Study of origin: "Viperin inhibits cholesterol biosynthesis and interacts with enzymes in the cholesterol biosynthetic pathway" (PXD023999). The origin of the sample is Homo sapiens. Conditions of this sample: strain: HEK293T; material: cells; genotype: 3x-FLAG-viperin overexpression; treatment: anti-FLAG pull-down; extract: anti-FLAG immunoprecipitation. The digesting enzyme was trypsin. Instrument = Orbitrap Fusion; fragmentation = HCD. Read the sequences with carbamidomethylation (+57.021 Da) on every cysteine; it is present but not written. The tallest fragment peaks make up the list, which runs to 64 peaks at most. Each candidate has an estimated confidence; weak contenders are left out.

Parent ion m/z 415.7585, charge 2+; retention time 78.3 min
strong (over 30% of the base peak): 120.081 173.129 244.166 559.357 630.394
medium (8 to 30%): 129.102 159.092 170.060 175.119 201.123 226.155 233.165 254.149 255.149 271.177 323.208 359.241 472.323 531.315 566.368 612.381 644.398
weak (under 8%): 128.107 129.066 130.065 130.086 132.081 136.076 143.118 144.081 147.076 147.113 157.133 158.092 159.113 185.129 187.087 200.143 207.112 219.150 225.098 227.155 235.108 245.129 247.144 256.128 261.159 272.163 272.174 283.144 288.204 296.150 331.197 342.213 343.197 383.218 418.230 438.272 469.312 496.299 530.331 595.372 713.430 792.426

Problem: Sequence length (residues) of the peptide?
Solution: A total of 8 residues.

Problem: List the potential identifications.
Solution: SLASLALR (prob. 0.99)

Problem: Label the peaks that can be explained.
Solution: 157.133 [internal LA-CO], 158.092 [y1-NH3], 173.129 [a2], 175.119 [y1], 185.129 [internal LA], 201.123 [b2], 244.166 [a3], 254.149 [b3-H2O], 271.177 [y2-NH3], 272.163 [b3], 288.204 [y2], 342.213 [y3-NH3], 343.197 [internal ASLA], 359.241 [y3], 472.323 [y4], 559.357 [y5], 612.381 [y6-H2O], 630.394 [y6]

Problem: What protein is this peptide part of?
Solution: Acyl-coenzyme A thioesterase MBLAC2 (MBLAC2, Q68D91), residues 264 to 271.

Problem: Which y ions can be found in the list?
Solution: y1, y2, y3, y4, y5 and y6.

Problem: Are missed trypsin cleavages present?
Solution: Missed cleavages: none.

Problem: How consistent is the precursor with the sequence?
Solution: The calculated m/z comes out at 415.7584, for an error of +0.4 ppm.